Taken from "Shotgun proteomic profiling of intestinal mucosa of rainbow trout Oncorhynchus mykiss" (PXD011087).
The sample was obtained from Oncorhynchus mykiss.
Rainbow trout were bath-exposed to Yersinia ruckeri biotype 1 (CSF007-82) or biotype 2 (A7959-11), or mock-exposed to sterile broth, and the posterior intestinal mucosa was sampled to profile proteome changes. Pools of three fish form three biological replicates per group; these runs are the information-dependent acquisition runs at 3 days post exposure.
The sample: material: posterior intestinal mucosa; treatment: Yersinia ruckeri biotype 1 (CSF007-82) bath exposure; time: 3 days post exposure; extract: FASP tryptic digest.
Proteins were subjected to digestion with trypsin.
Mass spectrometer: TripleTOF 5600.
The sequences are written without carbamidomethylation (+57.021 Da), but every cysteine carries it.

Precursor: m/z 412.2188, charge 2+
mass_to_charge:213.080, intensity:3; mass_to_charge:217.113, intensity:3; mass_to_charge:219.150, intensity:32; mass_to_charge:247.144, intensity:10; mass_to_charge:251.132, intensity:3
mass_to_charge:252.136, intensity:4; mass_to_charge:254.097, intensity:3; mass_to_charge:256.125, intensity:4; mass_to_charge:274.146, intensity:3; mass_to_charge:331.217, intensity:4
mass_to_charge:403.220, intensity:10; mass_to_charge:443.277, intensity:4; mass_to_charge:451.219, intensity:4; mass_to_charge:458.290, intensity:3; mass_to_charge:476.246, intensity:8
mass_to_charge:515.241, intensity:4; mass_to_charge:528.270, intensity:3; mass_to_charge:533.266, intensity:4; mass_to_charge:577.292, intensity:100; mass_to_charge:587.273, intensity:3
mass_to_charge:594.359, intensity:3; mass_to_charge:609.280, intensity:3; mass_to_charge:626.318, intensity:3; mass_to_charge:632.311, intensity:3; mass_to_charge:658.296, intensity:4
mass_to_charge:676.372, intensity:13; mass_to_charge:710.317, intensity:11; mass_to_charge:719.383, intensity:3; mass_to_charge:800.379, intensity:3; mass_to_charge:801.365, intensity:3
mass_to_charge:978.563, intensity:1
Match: FVTANSGK (0.98)
PTMs: none
Precursor mass error: -0.6 ppm
Backbone bonds with an ion: 4 of 7
Source protein: RALBP1 associated Eps domain containing 1 (LOC110522236, A0A8C7R9C4)
Location: 478-485
Organism: Oncorhynchus mykiss
Precursor neutral mass: 822.423 Da
Peak labels:
m/z 219.150: a2+
m/z 247.144: b2+
m/z 403.220: precursor-H2O++
m/z 476.246: y5+
m/z 533.266: b5+
m/z 577.292: y6+
m/z 676.372: y7+